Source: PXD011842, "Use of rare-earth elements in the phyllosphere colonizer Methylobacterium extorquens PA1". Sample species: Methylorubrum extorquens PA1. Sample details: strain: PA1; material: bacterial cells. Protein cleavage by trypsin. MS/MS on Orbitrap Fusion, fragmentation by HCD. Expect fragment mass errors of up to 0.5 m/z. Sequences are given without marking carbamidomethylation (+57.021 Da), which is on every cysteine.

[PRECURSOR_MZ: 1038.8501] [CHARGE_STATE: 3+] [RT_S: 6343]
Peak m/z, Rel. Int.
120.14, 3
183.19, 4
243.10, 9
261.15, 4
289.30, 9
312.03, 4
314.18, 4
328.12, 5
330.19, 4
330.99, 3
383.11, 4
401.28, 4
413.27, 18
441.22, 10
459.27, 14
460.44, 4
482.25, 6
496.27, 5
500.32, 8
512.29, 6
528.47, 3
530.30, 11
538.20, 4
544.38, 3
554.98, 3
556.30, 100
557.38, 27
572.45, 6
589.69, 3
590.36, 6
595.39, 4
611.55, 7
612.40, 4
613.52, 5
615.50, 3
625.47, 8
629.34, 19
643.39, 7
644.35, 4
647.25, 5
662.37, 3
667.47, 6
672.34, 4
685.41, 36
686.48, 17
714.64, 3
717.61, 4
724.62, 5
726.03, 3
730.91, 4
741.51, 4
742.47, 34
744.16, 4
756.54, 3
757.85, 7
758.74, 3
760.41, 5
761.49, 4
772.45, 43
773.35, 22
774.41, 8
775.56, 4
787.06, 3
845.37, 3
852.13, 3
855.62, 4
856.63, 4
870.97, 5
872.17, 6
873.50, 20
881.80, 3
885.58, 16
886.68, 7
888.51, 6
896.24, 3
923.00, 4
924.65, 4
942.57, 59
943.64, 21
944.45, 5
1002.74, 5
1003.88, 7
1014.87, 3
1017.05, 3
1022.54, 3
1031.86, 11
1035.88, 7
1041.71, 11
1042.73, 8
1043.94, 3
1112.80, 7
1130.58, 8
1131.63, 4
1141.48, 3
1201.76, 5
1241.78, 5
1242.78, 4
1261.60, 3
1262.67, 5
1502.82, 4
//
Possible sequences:
  IESEIAVMPEADQAEFLEAVGLSEPGLNR | confident
Formula: C135H216N34O48S
Calculated mass: 3113.5227 Da
Error: +1.9 ppm
Cleavages seen: 14 of 28
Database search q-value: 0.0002
Precursor neutral mass: 3113.528 Da
Fragment ions: y2 +NR 289.30 | y5 +PGL 556.30 | y6 +E 685.41 | y7 +S 772.45 | y8 +L 885.58 | y9 +G 942.57 | y10 +V 1041.71 | y12 +EA 1241.78 | b2 +IE 243.10 | b3 +S 330.19 | b5 +EI 572.45 | b6 +A 643.39 | b7 +V 742.47 | b8 +M 873.50 | b6-H2O 625.47 | b4-H2O or y4-H2O 441.22 | b4 or y4 459.27 | immonium F 120.14 | y5 isotope 557.38 | y6 isotope 686.48 | y7 isotope 773.35 | y8 isotope 886.68 | y9 isotope 943.64 | y10 isotope 1042.73 | y12 isotope 1242.78